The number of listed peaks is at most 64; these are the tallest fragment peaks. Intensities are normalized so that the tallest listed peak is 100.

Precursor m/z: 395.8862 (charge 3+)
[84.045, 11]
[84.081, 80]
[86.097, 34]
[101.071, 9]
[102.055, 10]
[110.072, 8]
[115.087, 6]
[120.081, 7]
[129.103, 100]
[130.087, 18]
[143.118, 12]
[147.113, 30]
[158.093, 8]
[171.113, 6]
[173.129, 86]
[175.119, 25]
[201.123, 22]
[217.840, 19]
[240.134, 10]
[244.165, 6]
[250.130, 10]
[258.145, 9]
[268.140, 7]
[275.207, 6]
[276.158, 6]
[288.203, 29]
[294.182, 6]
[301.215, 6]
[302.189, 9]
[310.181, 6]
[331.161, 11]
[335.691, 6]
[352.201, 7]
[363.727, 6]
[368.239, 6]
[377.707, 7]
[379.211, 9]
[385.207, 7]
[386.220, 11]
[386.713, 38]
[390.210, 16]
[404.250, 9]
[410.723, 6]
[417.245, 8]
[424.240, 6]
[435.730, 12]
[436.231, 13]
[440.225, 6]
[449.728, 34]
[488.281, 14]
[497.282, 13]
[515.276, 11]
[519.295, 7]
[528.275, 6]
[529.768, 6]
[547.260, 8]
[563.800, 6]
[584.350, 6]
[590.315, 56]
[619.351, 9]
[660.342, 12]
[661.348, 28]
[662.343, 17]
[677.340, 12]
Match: RRQQEAELR
Conf.: 99%
Other candidates: none
Modified residues: none; Monoisotopic mass: 1184.6374 Da; Mass error: -0.5 ppm; Intensity explained: 22%; Cleavages seen: 5 of 8; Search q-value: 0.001; Neutral mass: 1184.637 Da; Order taken from the database: R2-E5
What each peak is:
175.119  y1
288.203  y2
417.245  y3
488.281  y4
515.276  y8(2+)
385.207  b6(2+)
449.728  b7(2+)
158.093  y1-NH3
424.240  b3-NH3
276.158  b4-H2O(2+)
390.210  parent-NH3(3+)
84.045  E-H2O immonium
86.097  L/I immonium
101.071  Q immonium
102.055  E immonium

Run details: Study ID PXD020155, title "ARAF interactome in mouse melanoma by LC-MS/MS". The sample under study is from Mus musculus. Recorded for this sample: strain: NRAS-mutated mouse melanoma cells; material: cultured melanoma cells; medium: HAM F-12 with 10% fetal bovine serum; extract: anti-ARAF immunoprecipitation, on-bead tryptic digest. Proteolysis was carried out with trypsin. Instrument: Q Exactive HF-X; fragmentation: HCD.